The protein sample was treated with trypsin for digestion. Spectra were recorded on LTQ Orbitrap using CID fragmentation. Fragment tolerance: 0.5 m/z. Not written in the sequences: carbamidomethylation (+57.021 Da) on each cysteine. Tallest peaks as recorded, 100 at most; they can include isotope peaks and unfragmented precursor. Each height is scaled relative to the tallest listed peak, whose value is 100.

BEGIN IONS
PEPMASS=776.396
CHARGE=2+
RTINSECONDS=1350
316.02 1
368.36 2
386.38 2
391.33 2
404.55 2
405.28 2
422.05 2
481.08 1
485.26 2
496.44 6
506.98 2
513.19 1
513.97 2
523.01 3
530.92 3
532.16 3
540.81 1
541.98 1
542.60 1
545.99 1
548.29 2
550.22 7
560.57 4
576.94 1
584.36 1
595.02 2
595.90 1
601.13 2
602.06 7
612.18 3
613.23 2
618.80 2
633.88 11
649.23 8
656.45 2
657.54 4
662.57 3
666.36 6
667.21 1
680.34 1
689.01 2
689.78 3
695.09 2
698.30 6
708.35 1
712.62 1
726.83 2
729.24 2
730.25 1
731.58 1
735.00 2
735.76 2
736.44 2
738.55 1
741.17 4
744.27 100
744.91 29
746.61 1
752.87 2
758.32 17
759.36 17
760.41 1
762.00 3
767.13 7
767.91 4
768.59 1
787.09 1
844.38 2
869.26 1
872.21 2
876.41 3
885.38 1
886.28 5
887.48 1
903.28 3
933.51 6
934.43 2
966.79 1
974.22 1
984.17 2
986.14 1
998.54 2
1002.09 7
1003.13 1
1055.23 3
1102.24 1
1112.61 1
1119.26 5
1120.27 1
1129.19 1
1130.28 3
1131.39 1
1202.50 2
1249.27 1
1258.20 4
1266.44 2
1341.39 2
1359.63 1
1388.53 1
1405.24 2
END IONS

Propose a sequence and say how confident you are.
GVEFGEGNIVKQM[Oxidation]K (almost certain, 99%)

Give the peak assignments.
| m/z | ion |
|---|---|
| 422.05 | y3 |
| 550.22 | y4 |
| 601.13 | b6-H2O |
| 633.88 | y11++ |
| 649.23 | y5 |
| 698.30 | y12++ |
| 744.27 | y6-H2O |
| 876.41 | y7 |
| 886.28 | b9-NH3 |
| 887.48 | b9-NH3 13C |
| 903.28 | b9 |
| 933.51 | y8 |
| 934.43 | y8 13C |
| 984.17 | b10-H2O |
| 1119.26 | y10 |
| 1120.27 | y10 13C |
| 1130.28 | b11 |
| 1131.39 | b11 13C |
| 1266.44 | y11 |